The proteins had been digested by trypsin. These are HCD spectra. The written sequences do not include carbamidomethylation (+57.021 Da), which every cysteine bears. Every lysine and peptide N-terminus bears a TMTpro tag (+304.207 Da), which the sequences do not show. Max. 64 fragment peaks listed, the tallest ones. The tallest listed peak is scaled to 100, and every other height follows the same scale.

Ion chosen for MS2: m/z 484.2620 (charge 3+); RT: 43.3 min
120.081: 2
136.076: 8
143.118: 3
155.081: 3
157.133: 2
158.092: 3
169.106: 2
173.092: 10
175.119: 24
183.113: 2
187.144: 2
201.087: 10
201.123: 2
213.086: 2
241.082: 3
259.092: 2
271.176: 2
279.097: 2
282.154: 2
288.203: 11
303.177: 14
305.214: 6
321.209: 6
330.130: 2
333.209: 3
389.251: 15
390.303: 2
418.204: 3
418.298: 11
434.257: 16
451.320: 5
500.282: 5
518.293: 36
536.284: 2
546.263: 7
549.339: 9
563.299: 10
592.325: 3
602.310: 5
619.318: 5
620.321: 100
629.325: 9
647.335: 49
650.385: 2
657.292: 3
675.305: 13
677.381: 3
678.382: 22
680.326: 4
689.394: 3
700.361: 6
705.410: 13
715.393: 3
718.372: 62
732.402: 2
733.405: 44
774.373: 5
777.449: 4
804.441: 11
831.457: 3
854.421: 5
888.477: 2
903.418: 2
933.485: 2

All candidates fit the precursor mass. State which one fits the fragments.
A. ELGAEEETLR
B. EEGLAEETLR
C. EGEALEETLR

B, which is EEGLAEETLR. Matched b and y ions: 8 for A, 14 for B and 10 for C.

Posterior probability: 99%
Labelled peaks:
ion	m/z
y1	175.119
y2	288.203
y3	389.251
y4	518.293
y5	647.335
y6	718.372
y7	831.457
y8	888.477
b1	434.257
b2	563.299
b3	620.321
b4	733.405
b5	804.441
b6	933.485
y1-NH3	158.092
y2-NH3	271.176
y4-H2O	500.282
y5-H2O	629.325
y6-H2O	700.361
b3-H2O	602.310
b4-H2O	715.393
a3	592.325
a4	705.410
int(AE-CO)	173.092
int(AE)	201.087
int(EE-H2O)	241.082
int(EE)	259.092
int(AEE)	330.130
intact tag	305.214
Further peaks fit a co-eluting peptide: LMEVEQDQR (3+, m/z 484.59): y2 303.177, y3 418.204, y4 546.263, b2 549.339, y5 675.305, b3 678.382, y6 774.373, b4 777.449, y7 903.418